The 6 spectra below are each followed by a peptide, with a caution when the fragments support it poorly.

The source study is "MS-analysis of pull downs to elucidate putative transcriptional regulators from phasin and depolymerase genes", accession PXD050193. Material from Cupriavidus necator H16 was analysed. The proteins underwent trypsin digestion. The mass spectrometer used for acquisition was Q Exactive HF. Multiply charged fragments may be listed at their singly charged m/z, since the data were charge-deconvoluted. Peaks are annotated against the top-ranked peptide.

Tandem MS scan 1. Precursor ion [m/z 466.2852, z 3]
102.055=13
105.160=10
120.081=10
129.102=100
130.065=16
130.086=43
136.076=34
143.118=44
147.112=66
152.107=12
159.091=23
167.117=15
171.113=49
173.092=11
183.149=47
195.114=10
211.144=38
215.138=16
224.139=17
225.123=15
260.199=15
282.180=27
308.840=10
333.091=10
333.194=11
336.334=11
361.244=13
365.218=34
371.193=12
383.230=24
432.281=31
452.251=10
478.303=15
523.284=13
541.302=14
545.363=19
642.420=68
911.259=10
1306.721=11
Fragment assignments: nothing assigned
First choice: not identified
Precursor neutral mass: 1395.834 Da

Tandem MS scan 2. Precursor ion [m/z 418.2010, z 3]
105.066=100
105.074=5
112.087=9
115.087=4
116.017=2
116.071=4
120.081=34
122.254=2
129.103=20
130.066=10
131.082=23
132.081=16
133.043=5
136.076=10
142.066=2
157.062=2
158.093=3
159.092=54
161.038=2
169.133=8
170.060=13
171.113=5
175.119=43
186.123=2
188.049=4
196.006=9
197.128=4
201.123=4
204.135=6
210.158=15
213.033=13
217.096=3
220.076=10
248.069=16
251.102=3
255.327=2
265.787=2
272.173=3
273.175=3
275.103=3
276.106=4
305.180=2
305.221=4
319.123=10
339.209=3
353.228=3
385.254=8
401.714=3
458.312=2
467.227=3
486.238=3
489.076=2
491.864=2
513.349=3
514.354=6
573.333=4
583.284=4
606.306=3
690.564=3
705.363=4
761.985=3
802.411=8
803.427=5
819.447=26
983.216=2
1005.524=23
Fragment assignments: 175.119: y1 +R; 467.227: y3 +YE; 819.447: y6 +PVR; 1005.524: y7 +W; 583.284: y8(2+) +C[Carbamidomethyl]; 248.069: b2 +SC[Carbamidomethyl]; 158.093: y1-NH3; 606.306: y4-NH3; 705.363: y5-NH3; 802.411: y6-NH3; 401.714: y6-NH3(2+); 220.076: a2; 353.228: int PVR; 112.087: imm(R-NH3); 133.043: imm(C(cam)); 136.076: imm(Y); 159.092: imm(W)
First choice: SC[Carbamidomethyl]WPVRYER, 85%
Elemental formula: C55H81N17O15S; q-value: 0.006; Precursor neutral mass: 1251.581 Da

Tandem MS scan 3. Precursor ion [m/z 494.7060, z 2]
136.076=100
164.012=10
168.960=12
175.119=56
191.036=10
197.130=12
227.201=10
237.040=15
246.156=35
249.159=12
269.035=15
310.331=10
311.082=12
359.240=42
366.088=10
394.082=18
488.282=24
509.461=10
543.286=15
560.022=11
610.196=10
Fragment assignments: nothing assigned
First choice: unidentified
Precursor neutral mass: 987.397 Da

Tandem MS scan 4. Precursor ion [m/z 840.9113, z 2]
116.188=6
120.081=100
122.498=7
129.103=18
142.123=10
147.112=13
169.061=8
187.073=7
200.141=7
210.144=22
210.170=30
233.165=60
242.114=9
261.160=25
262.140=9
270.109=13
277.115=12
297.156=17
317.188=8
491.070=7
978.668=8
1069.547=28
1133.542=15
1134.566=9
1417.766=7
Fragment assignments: 147.112: y1 +K; 262.140: y2 +D; 1133.542: y10; 261.160: b2 +LF; 129.103: y1-H2O; 1069.547: y10-CH4SO; 233.165: a2; 169.061: int EG-H2O; 187.073: int EG; 297.156: int PAQ; 120.081: imm(F)
First choice: LFEGTPAQM[Oxidation]LDSLDK, 90%
Elemental formula: C73H117N17O26S; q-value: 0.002; Precursor neutral mass: 1679.808 Da

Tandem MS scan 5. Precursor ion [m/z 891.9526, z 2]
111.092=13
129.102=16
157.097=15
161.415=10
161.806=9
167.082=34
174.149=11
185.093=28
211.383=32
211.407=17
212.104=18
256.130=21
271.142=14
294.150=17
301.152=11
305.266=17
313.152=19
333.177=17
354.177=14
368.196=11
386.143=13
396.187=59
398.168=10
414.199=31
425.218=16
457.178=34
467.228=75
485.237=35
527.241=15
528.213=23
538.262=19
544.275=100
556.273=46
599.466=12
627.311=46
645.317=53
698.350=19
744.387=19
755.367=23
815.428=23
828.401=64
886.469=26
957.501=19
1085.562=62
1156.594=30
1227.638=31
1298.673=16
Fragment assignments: nothing assigned
First choice: unidentified
Precursor neutral mass: 1781.891 Da

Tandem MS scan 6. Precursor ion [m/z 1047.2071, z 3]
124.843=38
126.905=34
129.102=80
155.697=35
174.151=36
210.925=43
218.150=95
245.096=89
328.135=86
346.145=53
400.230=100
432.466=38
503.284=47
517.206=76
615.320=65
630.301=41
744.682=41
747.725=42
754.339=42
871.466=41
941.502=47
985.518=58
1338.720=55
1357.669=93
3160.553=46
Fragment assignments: nothing assigned
First choice: unidentified
Precursor neutral mass: 3138.599 Da